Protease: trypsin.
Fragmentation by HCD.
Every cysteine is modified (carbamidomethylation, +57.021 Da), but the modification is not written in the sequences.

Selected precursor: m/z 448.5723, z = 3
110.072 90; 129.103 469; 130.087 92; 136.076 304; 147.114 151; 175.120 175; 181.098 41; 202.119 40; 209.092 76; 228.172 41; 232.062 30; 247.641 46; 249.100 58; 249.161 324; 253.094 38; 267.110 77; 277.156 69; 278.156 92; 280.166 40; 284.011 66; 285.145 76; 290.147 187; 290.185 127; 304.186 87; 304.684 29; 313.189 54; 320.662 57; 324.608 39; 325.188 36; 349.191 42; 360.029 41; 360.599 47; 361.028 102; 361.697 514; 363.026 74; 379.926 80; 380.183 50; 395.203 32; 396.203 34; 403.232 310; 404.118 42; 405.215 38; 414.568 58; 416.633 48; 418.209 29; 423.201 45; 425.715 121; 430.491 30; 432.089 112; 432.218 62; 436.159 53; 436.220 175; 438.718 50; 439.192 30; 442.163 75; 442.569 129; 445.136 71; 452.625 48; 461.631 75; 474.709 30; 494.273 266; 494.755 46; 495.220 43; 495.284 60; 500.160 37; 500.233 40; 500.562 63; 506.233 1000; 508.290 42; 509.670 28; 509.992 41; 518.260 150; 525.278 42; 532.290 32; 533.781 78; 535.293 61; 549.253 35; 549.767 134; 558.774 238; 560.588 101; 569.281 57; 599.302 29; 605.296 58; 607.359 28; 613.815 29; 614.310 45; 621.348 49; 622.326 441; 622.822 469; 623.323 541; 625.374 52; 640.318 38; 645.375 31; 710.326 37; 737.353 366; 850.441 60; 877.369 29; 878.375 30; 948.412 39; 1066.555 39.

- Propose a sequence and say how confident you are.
  #1 VKEHIN[Deamidated]SVSAMK 99%

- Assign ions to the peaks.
  110.072: Imm-H, 129.103: y1-H2O, 130.087: y1-NH3, 147.114: y1, 228.172: b2, 247.641: b4²⁺, 278.156: y2, 304.186: b5²⁺, 349.191: y3, 361.697: b6²⁺, 395.203: internal KEH, 396.203: b7-H2O²⁺, 405.215: b7²⁺, 418.209: y4-H2O, 436.220: y4, 442.569: prec-H2O³⁺, 494.273: b4, 495.220: internal EHIN[Deamidated], 508.290: internal KEHI, 518.260: y5-NH3, 533.781: b10²⁺, 535.293: y5, 549.767: y10-H2O²⁺, 558.774: y10²⁺, 599.302: b11²⁺, 605.296: y6-NH3, 607.359: b5, 613.815: y11-H2O²⁺, 614.310: y11-NH3²⁺, 622.326: y6, 622.822: y11²⁺, 623.323: y11²⁺ M+1, 737.353: y7, 850.441: y8, 1066.555: b10

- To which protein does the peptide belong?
  Cytoplasmic dynein 1 heavy chain 1 (DYNC1H1, Q14204), residues 1497 to 1508.

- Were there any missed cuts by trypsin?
  Cleavage did not occur after K2; the total is 1.

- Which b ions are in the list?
  b2, b4, b5, b6, b7, b10 and b11.